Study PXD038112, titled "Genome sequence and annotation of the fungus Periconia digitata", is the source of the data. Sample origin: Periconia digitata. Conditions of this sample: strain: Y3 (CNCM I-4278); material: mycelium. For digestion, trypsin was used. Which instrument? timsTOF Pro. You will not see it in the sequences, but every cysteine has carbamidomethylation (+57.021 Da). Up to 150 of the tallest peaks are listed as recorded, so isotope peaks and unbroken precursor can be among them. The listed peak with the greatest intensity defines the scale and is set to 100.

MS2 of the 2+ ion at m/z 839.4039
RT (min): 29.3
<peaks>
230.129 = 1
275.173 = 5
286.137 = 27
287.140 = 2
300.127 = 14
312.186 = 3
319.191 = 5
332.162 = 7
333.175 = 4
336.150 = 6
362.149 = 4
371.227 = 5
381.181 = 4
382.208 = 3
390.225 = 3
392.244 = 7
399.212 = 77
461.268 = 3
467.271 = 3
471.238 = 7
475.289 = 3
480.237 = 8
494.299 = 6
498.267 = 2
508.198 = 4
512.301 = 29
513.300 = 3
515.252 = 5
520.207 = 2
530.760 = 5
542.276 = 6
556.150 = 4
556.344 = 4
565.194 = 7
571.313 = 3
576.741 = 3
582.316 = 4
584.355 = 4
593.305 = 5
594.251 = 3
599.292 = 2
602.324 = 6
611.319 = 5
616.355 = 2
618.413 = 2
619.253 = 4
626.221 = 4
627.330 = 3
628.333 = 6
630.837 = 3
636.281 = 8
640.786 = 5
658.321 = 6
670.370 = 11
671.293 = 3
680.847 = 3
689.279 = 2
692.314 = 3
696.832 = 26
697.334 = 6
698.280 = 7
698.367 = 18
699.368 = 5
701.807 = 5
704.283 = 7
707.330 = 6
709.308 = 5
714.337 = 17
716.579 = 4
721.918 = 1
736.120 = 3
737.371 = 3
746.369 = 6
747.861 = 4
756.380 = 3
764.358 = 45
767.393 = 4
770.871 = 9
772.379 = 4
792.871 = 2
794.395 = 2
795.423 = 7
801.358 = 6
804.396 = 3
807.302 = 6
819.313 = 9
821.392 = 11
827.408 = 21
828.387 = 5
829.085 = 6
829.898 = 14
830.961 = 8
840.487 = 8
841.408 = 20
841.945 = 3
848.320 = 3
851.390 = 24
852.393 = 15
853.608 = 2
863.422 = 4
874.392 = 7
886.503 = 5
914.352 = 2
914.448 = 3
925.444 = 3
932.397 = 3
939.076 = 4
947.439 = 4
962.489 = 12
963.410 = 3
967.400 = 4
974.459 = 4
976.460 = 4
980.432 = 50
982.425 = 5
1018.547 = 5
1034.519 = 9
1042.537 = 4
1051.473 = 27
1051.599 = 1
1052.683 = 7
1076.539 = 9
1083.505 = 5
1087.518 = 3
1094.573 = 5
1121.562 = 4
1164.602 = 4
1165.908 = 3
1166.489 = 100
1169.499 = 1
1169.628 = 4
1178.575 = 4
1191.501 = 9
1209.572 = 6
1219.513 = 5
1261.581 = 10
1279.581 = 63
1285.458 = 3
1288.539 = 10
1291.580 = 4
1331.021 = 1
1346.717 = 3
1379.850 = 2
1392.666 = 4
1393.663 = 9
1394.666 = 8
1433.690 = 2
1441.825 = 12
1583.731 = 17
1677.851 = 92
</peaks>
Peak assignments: 286.14 b3+ | 287.14 b3+ 13C | 319.19 y3+ | 390.23 y4+ | 461.27 y5+ | 494.30 b5-H2O+ | 512.30 b5+ | 513.30 b5+ 13C | 627.33 b6+ | 670.37 a7+ | 696.83 y14++ | 697.33 y14++ 13C | 698.37 b7+ | 699.37 b7+ 13C | 707.33 y7+ | 737.37 y15-H2O++ | 746.37 y15++ | 764.36 y8+ | 827.41 b8+ | 851.39 y9+ | 852.39 y9+ 13C | 914.45 b9+ | 963.41 y10-NH3+ | 980.43 y10+ | 1051.47 y11+ | 1166.49 y12+ | 1261.58 y13-H2O+ | 1279.58 y13+ | 1288.54 b13+ | 1392.67 y14+
Call: DAVIIDAESGDMAAATK (0.99)
PTMs: none | Bond coverage: 12 of 16 | Protein: FAD-binding PCMH-type domain-containing protein (PDIGIT_LOCUS1687, A0A9W4U3V6) | Taxon: Periconia digitata | Observed mass: 1676.793 Da | Residues whose order the peaks leave open: D1-A2, D11-M12, A15-K17